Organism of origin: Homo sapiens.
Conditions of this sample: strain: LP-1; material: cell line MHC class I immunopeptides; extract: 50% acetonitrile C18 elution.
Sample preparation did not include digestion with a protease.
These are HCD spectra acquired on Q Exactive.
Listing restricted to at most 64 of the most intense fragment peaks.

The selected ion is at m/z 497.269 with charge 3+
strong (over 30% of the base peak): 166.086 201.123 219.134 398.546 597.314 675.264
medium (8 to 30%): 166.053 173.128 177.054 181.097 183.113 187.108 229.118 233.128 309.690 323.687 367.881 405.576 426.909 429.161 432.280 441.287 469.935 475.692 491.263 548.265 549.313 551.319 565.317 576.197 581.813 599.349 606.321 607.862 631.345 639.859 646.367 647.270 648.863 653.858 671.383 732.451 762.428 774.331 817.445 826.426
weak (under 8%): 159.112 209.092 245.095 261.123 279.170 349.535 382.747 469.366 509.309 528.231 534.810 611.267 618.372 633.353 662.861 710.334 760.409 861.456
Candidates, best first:
- EVVKAHPRFM[Oxidation]LF [90%]
Molecular formula: C70H108N18O16S
Theoretical neutral mass: 1488.7911 Da
Explained intensity: 31%
Bonds covered: 5 of 11
Fragment annotation:
166.086 → y1
201.123 → a2
229.118 → b2
279.170 → y2
323.687 → b6-H2O 2+
491.263 → parent-H2O 3+
509.309 → b5-H2O
548.265 → int PRFM[Oxidation]
581.813 → y9 2+
597.314 → b10-H2O 2+
599.349 → y10-CH4SO 2+
606.321 → b10 2+
631.345 → y10 2+
646.367 → b6-H2O
653.858 → b11-H2O 2+
662.861 → b11 2+
762.428 → y6-CH4SO
826.426 → y6